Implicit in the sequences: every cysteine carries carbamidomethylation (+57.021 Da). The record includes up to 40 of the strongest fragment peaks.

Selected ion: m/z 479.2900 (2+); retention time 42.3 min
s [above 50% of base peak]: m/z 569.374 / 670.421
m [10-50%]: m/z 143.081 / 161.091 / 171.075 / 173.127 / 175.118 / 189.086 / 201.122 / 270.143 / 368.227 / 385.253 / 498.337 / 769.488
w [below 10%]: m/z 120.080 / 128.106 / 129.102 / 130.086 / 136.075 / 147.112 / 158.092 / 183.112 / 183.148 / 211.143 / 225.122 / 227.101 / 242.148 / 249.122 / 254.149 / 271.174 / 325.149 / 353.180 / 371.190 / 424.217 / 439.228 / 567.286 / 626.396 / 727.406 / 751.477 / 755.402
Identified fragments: 158.092 = y(1)-NH3 | 161.091 = a(2) | 171.075 = b(2)-H2O | 173.127 = int. TV-CO | 175.118 = y(1) | 183.112 = int. TV-H2O | 183.148 = int. IP-CO | 189.086 = b(2) | 201.122 = int. TV | 211.143 = int. IP | 270.143 = b(3)-H2O | 271.174 = y(2)-NH3 | 368.227 = y(3)-NH3 | 371.190 = b(4)-H2O | 385.253 = y(3) | 498.337 = y(4) | 569.374 = y(5) | 670.421 = y(6) | 751.477 = y(7)-H2O | 769.488 = y(7)
Hits:
* STVTAIPIR [99%]
Elemental formula: C42H76N12O13 | Monoisotopic mass: 956.5655 Da | From protein: 1-phosphatidylinositol 3-phosphate 5-kinase FAB1 (FAB1, P34756) | Location: 161-169 | Organism: Saccharomyces cerevisiae | Observed mass: 956.565 Da

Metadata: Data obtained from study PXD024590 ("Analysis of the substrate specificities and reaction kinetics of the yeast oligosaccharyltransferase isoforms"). This sample is of Saccharomyces cerevisiae origin. The sample: strain: BY4742 derivative; material: purified oligosaccharyltransferase complex; genotype: OST3 complex only (ost6 deletion, OST3 overexpression, OST4-1D4 tag); extract: tryptic peptides, EndoH deglycosylated. Proteins were proteolysed with trypsin. Tandem mass spectra were obtained on Q Exactive by means of HCD fragmentation.